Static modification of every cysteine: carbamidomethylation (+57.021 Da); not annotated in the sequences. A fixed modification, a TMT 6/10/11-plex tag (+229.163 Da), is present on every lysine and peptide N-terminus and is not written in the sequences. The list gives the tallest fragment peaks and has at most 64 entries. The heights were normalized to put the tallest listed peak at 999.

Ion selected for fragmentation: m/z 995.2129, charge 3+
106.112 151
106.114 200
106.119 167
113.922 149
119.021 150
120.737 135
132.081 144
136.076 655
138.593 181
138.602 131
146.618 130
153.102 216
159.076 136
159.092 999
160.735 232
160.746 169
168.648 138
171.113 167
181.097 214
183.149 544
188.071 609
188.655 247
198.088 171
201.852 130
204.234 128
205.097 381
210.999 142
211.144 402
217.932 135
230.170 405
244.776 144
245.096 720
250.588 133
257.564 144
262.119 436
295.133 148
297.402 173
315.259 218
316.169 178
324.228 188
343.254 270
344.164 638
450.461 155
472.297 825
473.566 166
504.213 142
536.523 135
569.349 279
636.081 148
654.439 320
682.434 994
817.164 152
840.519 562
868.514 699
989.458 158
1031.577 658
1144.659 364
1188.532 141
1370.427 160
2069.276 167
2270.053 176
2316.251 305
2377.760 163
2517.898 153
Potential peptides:
- IEPLWYLPIIPM(ox)VLVNGAEGIGTGW - 75%
- IEPLWYLP(ox)IIPMVLVNGAEGIGTGW - 5%
- IEPLWYLPIIP(ox)MVLVNGAEGIGTGW - 5%
Same sequence; the site is what is uncertain.
From protein: DNA topoisomerase 2 (Top2, P15348)
Residues: 816-840
Observed mass: 2982.617 Da
Ion assignments under the best match: imm(Y) at 136.08; imm(W) at 159.09; y1 at 205.10; whole tag at 230.17; y2 at 262.12; a1 at 315.26; internal-LPI at 324.23; b1 at 343.25; internal-PM(ox)V at 344.16; b2 at 472.30; b3 at 569.35; a4 at 654.44; b4 at 682.43; a5 at 840.52; b5 at 868.51; b6 at 1031.58; b7 at 1144.66

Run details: Source species: Drosophila melanogaster. The sample: material: whole embryos; time: 3-5 h after egg laying (post-MZT); extract: iPOND streptavidin pull-down of EdU-labelled nascent chromatin; multiplexed conditions: EdU pulse and thymidine chase replicates. For digestion, trypsin was used. Precursor fragmentation: HCD.